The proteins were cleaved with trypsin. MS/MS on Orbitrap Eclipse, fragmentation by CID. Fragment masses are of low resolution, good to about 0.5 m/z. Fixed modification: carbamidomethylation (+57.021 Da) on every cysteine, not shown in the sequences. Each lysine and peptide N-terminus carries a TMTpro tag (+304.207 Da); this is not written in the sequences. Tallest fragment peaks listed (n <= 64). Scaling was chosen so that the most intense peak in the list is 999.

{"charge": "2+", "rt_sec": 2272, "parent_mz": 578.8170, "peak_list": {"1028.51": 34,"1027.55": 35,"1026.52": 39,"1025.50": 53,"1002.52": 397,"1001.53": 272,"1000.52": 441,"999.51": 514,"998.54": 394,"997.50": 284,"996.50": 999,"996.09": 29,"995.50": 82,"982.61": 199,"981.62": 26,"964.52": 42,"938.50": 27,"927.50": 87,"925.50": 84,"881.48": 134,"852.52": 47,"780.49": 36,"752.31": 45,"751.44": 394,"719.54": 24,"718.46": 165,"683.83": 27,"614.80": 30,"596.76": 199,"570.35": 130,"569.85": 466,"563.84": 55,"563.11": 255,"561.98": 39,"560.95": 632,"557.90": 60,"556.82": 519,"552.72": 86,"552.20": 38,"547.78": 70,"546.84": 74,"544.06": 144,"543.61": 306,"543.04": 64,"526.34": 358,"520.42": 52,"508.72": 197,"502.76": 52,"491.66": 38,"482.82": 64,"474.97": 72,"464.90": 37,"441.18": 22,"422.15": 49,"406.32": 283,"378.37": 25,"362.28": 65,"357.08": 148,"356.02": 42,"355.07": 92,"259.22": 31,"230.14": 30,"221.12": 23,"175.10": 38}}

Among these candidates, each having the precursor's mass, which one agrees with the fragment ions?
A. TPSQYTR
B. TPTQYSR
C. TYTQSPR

A, peptide TPSQYTR. Matching the b and y ions to the spectrum gives 6 for A, 4 for B and 4 for C.

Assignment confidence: highly likely
Peak annotations:
569.85,precursor-H2O++
751.44,y6
406.32,b1
982.61,b6
718.46,b4
881.48,b5
422.15,y3-NH3
752.31,y6 isotope
964.52,b6-H2O
175.10,y1
259.22,y2-NH3
378.37,a1
719.54,b4 isotope